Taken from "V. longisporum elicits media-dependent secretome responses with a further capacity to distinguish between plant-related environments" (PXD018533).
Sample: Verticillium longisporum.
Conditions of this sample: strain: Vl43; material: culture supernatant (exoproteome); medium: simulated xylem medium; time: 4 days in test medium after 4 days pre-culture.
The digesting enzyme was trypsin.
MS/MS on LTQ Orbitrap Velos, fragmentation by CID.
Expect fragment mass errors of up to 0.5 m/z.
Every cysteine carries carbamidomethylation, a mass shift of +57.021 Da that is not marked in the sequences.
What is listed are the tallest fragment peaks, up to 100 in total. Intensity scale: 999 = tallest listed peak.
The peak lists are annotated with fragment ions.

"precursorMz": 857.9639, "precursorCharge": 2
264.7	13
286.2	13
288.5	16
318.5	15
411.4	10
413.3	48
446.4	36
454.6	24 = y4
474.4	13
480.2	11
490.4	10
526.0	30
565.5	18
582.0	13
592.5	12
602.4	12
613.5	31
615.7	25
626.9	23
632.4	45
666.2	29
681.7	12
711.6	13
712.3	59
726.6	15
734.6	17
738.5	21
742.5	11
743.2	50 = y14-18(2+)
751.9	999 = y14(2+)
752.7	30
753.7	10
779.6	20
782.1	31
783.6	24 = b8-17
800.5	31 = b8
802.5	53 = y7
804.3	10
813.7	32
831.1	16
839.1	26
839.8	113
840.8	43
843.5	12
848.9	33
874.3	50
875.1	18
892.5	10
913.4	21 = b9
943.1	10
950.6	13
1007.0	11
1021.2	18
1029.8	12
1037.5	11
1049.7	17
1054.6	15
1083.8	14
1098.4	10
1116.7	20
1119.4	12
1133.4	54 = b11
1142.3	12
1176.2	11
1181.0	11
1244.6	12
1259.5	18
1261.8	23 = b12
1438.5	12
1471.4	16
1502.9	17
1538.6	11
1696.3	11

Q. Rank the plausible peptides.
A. LVPGMTSNIGYQPLPK
Assignment confidence: 99%
Other candidates: n/a

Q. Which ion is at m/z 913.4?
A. What appears at m/z 913.4 is b9, namely the first 9 residues (LVPGMTSNI), charge 1+.

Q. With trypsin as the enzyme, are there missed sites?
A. None.